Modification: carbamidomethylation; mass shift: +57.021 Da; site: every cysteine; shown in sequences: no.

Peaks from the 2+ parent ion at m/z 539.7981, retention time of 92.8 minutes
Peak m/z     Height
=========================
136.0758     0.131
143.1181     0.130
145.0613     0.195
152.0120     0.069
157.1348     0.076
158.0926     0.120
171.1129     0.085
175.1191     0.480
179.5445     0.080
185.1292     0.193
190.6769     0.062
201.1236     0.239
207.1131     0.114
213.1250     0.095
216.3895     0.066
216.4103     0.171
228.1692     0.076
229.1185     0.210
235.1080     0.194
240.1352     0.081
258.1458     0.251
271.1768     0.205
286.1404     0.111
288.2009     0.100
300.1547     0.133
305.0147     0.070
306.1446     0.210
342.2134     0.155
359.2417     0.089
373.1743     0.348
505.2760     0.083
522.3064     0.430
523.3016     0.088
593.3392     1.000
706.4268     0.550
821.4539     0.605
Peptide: SGLDIAYALR (secure, 99%)
Monoisotopic mass: 1077.5819 Da | Matched intensity: 89% | Cleavages seen: 8 of 9 | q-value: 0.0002 | Cleavage: one end was not made by the enzyme
Assignments:
ion	m/z
immonium Y	136.0758
internal-GL-CO	143.1181
b2	145.0613
internal-IA-CO	157.1348
y1-NH3	158.0926
internal-GL	171.1129
y1	175.1191
internal-IA	185.1292
internal-LD-CO	201.1236
internal-AY-CO	207.1131
internal-LD	229.1185
internal-AY	235.1080
b3-H2O	240.1352
b3	258.1458
y2-NH3	271.1768
internal-GLD	286.1404
y2	288.2009
internal-DIA	300.1547
internal-AYA	306.1446
y3-NH3	342.2134
y3	359.2417
b4	373.1743
y4-NH3	505.2760
y4	522.3064
y5	593.3392
y6	706.4268
y7	821.4539

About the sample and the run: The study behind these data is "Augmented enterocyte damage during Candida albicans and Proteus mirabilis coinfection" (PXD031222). The study's record names Candida albicans and Proteus mirabilis HI4320. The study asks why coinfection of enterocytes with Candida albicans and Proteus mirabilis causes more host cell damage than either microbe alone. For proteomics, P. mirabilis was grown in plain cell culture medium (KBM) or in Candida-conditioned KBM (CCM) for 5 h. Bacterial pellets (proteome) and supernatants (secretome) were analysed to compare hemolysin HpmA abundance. Sample details: strain: HI4320; medium: KBM cell culture medium; treatment: none (unconditioned medium); time: 5 h. Protein cleavage by trypsin. Which instrument? Q Exactive HF.